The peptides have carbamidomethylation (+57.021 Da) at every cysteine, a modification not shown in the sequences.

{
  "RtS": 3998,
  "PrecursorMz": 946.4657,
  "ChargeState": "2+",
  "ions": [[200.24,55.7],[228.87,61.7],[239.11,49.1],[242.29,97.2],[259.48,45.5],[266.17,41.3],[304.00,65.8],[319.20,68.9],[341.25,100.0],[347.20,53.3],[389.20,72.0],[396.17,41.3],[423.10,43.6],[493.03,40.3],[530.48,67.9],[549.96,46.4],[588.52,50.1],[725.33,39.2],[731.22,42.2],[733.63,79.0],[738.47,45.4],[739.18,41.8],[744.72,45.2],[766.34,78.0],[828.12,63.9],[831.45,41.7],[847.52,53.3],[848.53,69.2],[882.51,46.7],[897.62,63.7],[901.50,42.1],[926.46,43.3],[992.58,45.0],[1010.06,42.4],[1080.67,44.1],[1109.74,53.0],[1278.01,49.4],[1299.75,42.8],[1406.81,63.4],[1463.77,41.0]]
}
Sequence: no reliable match
Neutral mass: 1890.917 Da

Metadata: The peptides come from proteins digested with trypsin. Acquired with HCD fragmentation. The fragment scans are low resolution (about ±0.5 m/z).